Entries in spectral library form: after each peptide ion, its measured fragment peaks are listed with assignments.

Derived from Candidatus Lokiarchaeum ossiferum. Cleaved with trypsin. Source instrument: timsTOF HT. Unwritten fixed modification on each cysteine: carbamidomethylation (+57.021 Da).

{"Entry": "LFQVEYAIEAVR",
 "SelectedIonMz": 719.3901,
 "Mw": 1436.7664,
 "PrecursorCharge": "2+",
 "x": [229.118, 233.160, 261.158, 276.129, 323.209, 389.215, 472.672, 474.265, 482.246, 488.291, 494.214, 525.248, 545.258, 568.795, 574.250, 580.298, 580.309, 580.320, 580.797, 586.291, 587.352, 589.317, 589.362, 589.805, 589.827, 590.338, 617.323, 617.336, 618.336, 621.820, 645.349, 658.388, 662.122, 662.843, 667.831, 668.340, 670.924, 710.817, 711.381, 747.378, 748.818, 758.403, 780.401, 781.401, 810.396, 821.449, 822.472, 828.115, 847.026, 851.428, 950.493, 951.463, 952.526, 978.142, 1001.990, 1049.538, 1049.561, 1049.581, 1050.526, 1051.558, 1051.586, 1160.572, 1177.600, 1177.625],
 "I": [44, 140, 268, 43, 43, 416, 55, 320, 47, 144, 57, 44, 47, 51, 73, 59, 220, 104, 121, 47, 274, 144, 45, 47, 46, 57, 66, 83, 89, 44, 55, 357, 53, 126, 49, 57, 64, 49, 48, 47, 44, 60, 44, 48, 49, 676, 77, 45, 60, 53, 1000, 115, 51, 49, 49, 54, 283, 167, 90, 50, 138, 131, 109, 222],
 "label": ["int. VE", "", "b2+", "", "", "b3+", "", "y4+", "", "b4+", "", "", "", "", "", "", "y10-H2O++", "", "y10-NH3++", "", "y5+", "y10++", "", "", "", "", "b5+", "", "", "", "", "y6+", "", "y11++", "", "", "", "", "", "", "", "", "b6+", "", "", "y7+", "", "", "", "b7+", "y8+", "", "", "", "", "", "y9+", "", "", "", "", "y10-NH3+", "", "y10+"]}
Match probability: 0.99